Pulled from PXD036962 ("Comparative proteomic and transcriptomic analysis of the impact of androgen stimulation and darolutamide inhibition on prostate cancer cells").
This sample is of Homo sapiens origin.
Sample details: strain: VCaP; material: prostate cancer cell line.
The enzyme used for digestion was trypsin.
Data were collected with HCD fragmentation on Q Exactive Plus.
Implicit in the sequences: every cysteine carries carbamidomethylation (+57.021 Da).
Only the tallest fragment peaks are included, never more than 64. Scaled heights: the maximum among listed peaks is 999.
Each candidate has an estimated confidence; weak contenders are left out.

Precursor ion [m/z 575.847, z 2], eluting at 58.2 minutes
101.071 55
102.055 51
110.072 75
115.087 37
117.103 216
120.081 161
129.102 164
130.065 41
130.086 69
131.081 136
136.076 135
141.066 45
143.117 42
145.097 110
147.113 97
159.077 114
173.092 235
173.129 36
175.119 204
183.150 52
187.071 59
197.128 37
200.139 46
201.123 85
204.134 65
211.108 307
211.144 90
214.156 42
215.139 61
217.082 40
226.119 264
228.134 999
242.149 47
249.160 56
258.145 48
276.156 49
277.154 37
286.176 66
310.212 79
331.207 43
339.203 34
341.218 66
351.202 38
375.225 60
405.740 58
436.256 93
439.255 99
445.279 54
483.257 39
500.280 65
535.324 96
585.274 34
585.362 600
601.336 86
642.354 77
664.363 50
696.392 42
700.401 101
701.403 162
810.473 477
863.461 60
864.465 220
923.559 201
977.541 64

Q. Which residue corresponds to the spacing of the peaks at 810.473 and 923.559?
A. It works out to 113.086, which fits leucine or isoleucine (L/I) (residue mass 113.084).

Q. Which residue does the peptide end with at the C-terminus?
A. K, that is, lysine.

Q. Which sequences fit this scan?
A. VQLPQPLVEK, probability 99%

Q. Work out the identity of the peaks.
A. 101.071 is Imm-Q, 102.055 is Imm-E, 129.102 is y1-H2O, 130.086 is y1-NH3, 147.113 is y1, 183.150 is internal-LP-CO, 200.139 is a2, 211.108 is b2-NH3, 211.144 is internal-LP, 214.156 is internal-QL-CO, 226.119 is internal-PQ, 228.134 is b2, 242.149 is internal-QL, 258.145 is y2-H2O, 276.156 is y2, 310.212 is internal-PLV, 339.203 is internal-QLP, 341.218 is b3, 375.225 is y3, 405.740 is y7^2+, 436.256 is internal-LPQP, 439.255 is internal-PLVE, 535.324 is internal-PQPLV, 585.362 is y5, 664.363 is internal-PQPLVE, 696.392 is y6-NH3, 810.473 is y7, 923.559 is y8
Probable second peptide in the scan: TALYVTPLDR/2 at m/z 574.82, with 173.092 is b2, 175.119 is y1, 286.176 is b3, 500.280 is y4, 700.401 is y6, 863.461 is y7